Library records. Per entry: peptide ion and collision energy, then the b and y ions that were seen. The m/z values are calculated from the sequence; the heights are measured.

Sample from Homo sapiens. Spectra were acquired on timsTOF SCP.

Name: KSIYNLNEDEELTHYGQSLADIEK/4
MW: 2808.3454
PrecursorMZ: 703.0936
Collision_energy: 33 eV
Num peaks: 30
276.155 29 y2
329.218 39 b3
388.213 59 y7²⁺
389.239 59 y3
481.751 37 b8²⁺
492.282 42 b4
504.266 35 y4
539.264 40 b9²⁺
562.285 65 y10²⁺
575.304 45 y5
603.786 50 b10²⁺
606.325 35 b5
630.815 43 y11²⁺
681.338 51 y12²⁺
688.388 38 y6
719.409 34 b6
737.880 37 y13²⁺
775.420 100 y7
802.402 67 y14²⁺
833.452 26 b7
866.923 42 y15²⁺
924.437 37 y16²⁺
925.434 56 b15²⁺
960.500 36 y9
962.494 23 b8
988.958 38 y17²⁺
1045.979 25 y18²⁺
1061.490 38 b18²⁺
1077.521 5 b9
1123.563 13 y10

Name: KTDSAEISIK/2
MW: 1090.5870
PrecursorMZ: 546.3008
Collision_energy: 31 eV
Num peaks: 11
230.150 14 b2
260.197 55 y2
347.229 85 y3
432.209 43 b4
503.246 12 b5
632.289 30 b6
660.393 100 y6
745.373 35 b7
832.405 64 b8
945.489 43 b9
963.499 38 y9

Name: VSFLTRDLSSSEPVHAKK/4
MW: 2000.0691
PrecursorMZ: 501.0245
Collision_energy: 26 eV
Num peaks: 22
334.176 33 b3
340.216 67 y6²⁺
346.245 37 y3
404.737 32 y7²⁺
448.253 70 y8²⁺
483.304 45 y4
535.285 45 y10²⁺
582.372 43 y5
649.341 63 y12²⁺
661.833 42 b12²⁺
679.425 100 y6
710.359 46 b13²⁺
759.894 45 b14²⁺
777.915 65 y14²⁺
808.468 27 y7
819.436 31 b7
834.457 49 y15²⁺
863.942 19 b16²⁺
895.500 11 y8
907.992 37 y16²⁺
982.532 29 y9
1069.564 33 y10

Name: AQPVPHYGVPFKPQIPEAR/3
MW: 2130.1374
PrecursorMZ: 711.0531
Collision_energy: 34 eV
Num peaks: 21
246.156 67 y2
297.156 56 b3
396.224 61 b4
405.727 17 y7²⁺
472.251 56 y4
475.248 54 b9²⁺
585.336 47 y5
591.835 45 y10²⁺
630.336 30 b6
669.880 60 y12²⁺
713.394 39 y6
751.412 64 y13²⁺
810.447 64 y7
819.941 62 y14²⁺
830.454 68 b15²⁺
868.468 100 y15²⁺
918.002 44 y16²⁺
938.542 47 y8
949.489 35 b9
966.528 58 y17²⁺
1182.663 21 y10

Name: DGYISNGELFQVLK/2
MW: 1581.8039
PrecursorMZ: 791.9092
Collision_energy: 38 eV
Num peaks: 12
336.119 100 b3
359.265 52 y3
449.203 21 b4
487.324 56 y4
634.392 27 y5
707.299 36 b7
747.476 22 y6
836.342 28 b8
933.540 44 y8
1047.583 17 y9
1134.615 53 y10
1247.699 54 y11

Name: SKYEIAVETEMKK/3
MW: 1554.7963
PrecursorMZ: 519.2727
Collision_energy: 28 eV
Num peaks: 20
275.208 45 y2
379.198 31 b3
383.194 36 y6²⁺
406.248 25 y3
432.728 62 y7²⁺
508.240 56 b4
524.789 42 y9²⁺
535.291 85 y4
621.324 97 b5
636.339 88 y5
670.842 66 y11²⁺
692.361 100 b6
705.353 30 b12²⁺
765.381 37 y6
791.430 24 b7
864.450 68 y7
920.472 27 b8
935.487 31 y8
1048.571 23 y9
1340.677 21 y11

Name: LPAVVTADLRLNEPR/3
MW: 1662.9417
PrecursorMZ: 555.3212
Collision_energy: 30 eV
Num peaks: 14
272.172 73 y2
282.181 62 b3
381.250 65 b4
449.267 100 y7²⁺
506.780 69 y8²⁺
542.299 69 y9²⁺
575.353 64 b11²⁺
592.823 89 y10²⁺
628.341 47 y5
632.375 52 b12²⁺
642.357 72 y11²⁺
691.891 97 y12²⁺
727.410 86 y13²⁺
775.936 57 y14²⁺

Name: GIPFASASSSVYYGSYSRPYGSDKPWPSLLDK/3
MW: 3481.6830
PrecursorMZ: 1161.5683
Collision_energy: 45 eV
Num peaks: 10
415.234 47 b4
486.271 52 b5
573.303 15 b6
644.340 63 b7
672.393 38 y6
731.372 31 b8
905.436 46 b10
1167.568 46 b12
1420.182 31 y25²⁺
1499.217 100 y27²⁺

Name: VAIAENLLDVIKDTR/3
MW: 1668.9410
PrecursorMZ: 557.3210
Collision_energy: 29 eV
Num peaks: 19
276.167 44 y2
284.197 19 b3
355.234 35 b4
391.194 23 y3
423.738 21 y7²⁺
480.280 35 y8²⁺
519.289 19 y4
536.822 41 y9²⁺
593.843 55 y10²⁺
632.373 23 y5
658.364 100 y11²⁺
693.883 36 y12²⁺
697.898 32 b13²⁺
731.441 31 y6
750.425 50 y13²⁺
785.944 37 y14²⁺
846.468 40 y7
959.552 41 y8
1186.679 14 y10